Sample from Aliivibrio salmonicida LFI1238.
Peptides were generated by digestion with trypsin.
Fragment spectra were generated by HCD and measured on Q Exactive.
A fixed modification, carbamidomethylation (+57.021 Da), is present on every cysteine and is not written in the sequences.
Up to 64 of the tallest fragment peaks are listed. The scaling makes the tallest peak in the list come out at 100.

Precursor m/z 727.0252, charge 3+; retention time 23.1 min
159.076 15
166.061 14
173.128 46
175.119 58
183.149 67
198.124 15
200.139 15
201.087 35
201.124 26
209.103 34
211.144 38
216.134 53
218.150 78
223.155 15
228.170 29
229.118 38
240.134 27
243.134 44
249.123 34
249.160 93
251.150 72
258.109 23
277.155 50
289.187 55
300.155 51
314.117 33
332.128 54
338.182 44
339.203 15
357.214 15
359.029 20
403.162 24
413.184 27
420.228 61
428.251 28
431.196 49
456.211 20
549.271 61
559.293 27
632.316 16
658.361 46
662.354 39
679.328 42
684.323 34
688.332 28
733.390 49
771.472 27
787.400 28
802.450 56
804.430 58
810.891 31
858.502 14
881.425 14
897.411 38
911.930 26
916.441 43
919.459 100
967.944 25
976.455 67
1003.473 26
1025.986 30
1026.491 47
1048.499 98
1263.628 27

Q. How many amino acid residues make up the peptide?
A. Length: 20 residues.

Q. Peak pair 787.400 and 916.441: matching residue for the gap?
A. Delta = 129.041; match: glutamate (E) (residue mass 129.043).

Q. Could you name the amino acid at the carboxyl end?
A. Lysine (K).

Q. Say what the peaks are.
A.
218.150  y2 +AK
289.187  y3 +A
420.228  y4 +M
549.271  y5 +E
662.354  y6 +I
733.390  y7 +A
804.430  y8 +A
919.459  y9 +D
1048.499  y10 +E
1263.628  y12 +SK
632.316  y12++
810.891  y15++ +VEE
911.930  y17++ +AM
976.455  y18++ +E
1025.986  y19++ +V
684.323  y19+++
228.170  b2 +KV
357.214  b3 +E
428.251  b4 +A
559.293  b5 +M
658.361  b6 +V
787.400  b7 +E
916.441  b8 +E
1003.473  b9 +S
688.332  b12++ +KED
200.139  y2-H2O
201.124  y2-NH3
967.944  y18-NH3++
211.144  b2-NH3
339.203  b3-H2O
198.124  internal SK-H2O
201.087  internal EA
216.134  internal SK
229.118  internal VE
243.134  internal IE
258.109  internal DAA
300.155  internal VEA
314.117  internal EAM-H2O
332.128  internal EAM
403.162  internal EMAA
431.196  internal VEAM
1026.491  y19++ isotope

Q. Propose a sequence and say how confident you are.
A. KVEAMVEESKEDAAIEMAAK (very high)